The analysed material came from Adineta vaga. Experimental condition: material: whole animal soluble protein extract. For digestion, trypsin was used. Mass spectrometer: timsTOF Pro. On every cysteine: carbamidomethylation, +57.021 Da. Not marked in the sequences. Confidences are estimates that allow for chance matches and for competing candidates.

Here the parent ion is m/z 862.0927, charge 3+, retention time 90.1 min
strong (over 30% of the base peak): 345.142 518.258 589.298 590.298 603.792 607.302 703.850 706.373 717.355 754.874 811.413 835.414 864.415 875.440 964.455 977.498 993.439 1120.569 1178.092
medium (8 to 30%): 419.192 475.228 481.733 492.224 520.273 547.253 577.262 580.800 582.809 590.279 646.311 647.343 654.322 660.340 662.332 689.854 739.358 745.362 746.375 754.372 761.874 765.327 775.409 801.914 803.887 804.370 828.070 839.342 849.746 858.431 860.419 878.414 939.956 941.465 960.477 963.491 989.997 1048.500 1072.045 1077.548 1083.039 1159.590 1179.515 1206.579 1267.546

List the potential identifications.
TQDPPIEHELFVTLEEVSNGTTK
Assignment confidence: confident, 99%

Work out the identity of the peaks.
520.273 y5, 607.302 y6, 706.373 y7, 835.414 y8, 964.455 y9, 1077.548 y10, 1072.045 y19 2+, 1120.569 y20 2+, 1178.092 y21 2+, 345.142 b3, 654.322 b11 2+, 703.850 b12 2+, 754.372 b13 2+, 875.440 b15 2+, 939.956 b16 2+, 589.298 y6-H2O, 590.279 y6-NH3, 580.800 y11-H2O 2+, 745.362 b13-H2O 2+, 801.914 b14-H2O 2+
Likely also present: AVSKDEFANMLISWDIDESSAEK, 3+, precursor 862.41. Ions: 765.327 y7, 878.414 y8, 993.439 y9, 1179.515 y10, 1206.579 b11